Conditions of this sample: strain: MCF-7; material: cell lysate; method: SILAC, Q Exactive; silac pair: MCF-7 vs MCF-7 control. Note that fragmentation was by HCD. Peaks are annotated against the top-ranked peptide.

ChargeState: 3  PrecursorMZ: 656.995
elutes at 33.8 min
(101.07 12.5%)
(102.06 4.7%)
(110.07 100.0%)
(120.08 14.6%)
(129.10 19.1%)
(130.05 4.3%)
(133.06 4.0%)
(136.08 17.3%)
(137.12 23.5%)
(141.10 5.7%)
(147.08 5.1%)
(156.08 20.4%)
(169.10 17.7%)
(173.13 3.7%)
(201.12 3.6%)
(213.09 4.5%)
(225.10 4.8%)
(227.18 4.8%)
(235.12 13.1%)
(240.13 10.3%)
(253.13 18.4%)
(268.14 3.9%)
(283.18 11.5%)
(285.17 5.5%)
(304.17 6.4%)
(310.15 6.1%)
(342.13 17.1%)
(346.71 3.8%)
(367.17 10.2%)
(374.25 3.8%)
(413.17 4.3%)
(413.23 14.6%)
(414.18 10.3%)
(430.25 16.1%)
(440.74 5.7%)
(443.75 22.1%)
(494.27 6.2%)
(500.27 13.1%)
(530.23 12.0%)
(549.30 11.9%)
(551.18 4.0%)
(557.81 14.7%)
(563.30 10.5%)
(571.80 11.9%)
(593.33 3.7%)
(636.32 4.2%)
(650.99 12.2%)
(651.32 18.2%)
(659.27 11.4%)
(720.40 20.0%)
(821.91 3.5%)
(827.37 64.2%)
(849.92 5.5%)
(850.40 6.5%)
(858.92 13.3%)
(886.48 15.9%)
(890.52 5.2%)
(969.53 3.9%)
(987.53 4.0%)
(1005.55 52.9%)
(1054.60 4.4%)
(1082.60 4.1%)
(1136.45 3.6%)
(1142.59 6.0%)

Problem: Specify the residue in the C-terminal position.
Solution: Residue: histidine (H).

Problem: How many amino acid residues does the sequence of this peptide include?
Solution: A total of 18 residues.

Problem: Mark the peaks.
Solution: y1 +H 156.08 | y2 +P 253.13 | y3 +G 310.15 | y4 +G 367.17 | y5 +Y 530.23 | y6 +E 659.27 | y8 +PA 827.37 | y8^2 414.18 | b2 +QR 285.17 | b3 +Q 413.23 | b5^2 +PP 304.17 | b6 +L 720.40 | b8 +LG 890.52 | b9 +D 1005.55 | b10 +H 1142.59 | b10^2 571.80 | b16^2 858.92 | y2-H2O 235.12 | b2-NH3 268.14 | b9-H2O 987.53 | b9-H2O^2 494.27 | b10-NH3^2 563.30 | b15-NH3^2 821.91 | b16-H2O^2 849.92 | b16-NH3^2 850.40 | a1 101.07 | precursor-H2O^3 650.99 | precursor-NH3^3 651.32 | int(PA-CO) 141.10 | int(PA) 169.10 | int(LL) 227.18 | int(PPLLGD) 593.33 | Imm-E 102.06 | Imm-H 110.07 | Imm-Y 136.08

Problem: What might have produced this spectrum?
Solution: QRQPPLLGDHPAEYGGPH (prob. 0.99)

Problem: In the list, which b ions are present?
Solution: b2, b3, b5, b6, b8, b9, b10 and b16.

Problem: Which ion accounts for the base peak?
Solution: The ion Imm-H gives the peak at m/z 110.07; it corresponds to the immonium ion of histidine.